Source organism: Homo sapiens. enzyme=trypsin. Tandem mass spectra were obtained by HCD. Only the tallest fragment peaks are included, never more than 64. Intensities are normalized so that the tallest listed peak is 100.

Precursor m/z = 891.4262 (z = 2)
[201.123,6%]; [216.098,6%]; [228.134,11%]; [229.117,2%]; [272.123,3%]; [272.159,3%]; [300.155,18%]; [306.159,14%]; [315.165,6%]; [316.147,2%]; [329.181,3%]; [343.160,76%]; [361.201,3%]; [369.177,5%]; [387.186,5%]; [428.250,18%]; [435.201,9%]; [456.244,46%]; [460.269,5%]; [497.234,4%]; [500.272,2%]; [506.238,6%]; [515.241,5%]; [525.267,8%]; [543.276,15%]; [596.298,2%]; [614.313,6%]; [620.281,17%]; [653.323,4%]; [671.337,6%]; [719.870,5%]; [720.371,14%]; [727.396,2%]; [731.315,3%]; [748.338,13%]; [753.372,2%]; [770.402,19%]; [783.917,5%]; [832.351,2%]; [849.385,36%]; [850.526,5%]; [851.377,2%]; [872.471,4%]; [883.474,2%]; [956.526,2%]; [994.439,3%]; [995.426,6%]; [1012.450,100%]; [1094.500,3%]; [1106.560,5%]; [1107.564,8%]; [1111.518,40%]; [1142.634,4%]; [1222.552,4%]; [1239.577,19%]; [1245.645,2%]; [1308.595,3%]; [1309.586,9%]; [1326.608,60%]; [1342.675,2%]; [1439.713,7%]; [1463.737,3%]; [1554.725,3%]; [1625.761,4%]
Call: (+43.01)-IADISQVYTQNAEMR
Estimated probability: 99%
Modified residues: carbamylation on the N-terminus; Chemical formula: C74H120N22O27S; Theoretical neutral mass: 1780.8414 Da; Mass error: -2.0 ppm; Taxon: Homo sapiens
Interpreted peaks:
[201.123,6%] [internal IS]; [216.098,6%] [internal SQ]; [228.134,11%] [b(2)]; [229.117,2%] [internal DI]; [272.123,3%] [unassigned]; [272.159,3%] [unassigned]; [300.155,18%] [internal ADI]; [306.159,14%] [y(2)]; [315.165,6%] [a(3)]; [316.147,2%] [internal DIS]; [329.181,3%] [internal ISQ]; [343.160,76%] [b(3)]; [361.201,3%] [unassigned]; [369.177,5%] [unassigned]; [387.186,5%] [internal ADIS]; [428.250,18%] [a(4)]; [435.201,9%] [y(3)]; [456.244,46%] [b(4)]; [460.269,5%] [unassigned]; [497.234,4%] [unassigned]; [500.272,2%] [unassigned]; [506.238,6%] [y(4)]; [515.241,5%] [unassigned]; [525.267,8%] [b(5)-18]; [543.276,15%] [b(5)]; [596.298,2%] [unassigned]; [614.313,6%] [unassigned]; [620.281,17%] [y(5)]; [653.323,4%] [b(6)-18]; [671.337,6%] [b(6)]; [719.870,5%] [unassigned]; [720.371,14%] [unassigned]; [727.396,2%] [unassigned]; [731.315,3%] [y(6)-17]; [748.338,13%] [y(6)]; [753.372,2%] [b(7)-17]; [770.402,19%] [b(7)]; [783.917,5%] [unassigned]; [832.351,2%] [unassigned]; [849.385,36%] [y(7)]; [850.526,5%] [unassigned]; [851.377,2%] [unassigned]; [872.471,4%] [unassigned]; [883.474,2%] [unassigned]; [956.526,2%] [unassigned]; [994.439,3%] [y(8)-18]; [995.426,6%] [y(8)-17]; [1012.450,100%] [y(8)]; [1094.500,3%] [y(9)-17]; [1106.560,5%] [unassigned]; [1107.564,8%] [unassigned]; [1111.518,40%] [y(9)]; [1142.634,4%] [unassigned]; [1222.552,4%] [y(10)-17]; [1239.577,19%] [y(10)]; [1245.645,2%] [unassigned]; [1308.595,3%] [y(11)-18]; [1309.586,9%] [y(11)-17]; [1326.608,60%] [y(11)]; [1342.675,2%] [unassigned]; [1439.713,7%] [unassigned]; [1463.737,3%] [unassigned]; [1554.725,3%] [y(13)]; [1625.761,4%] [y(14)]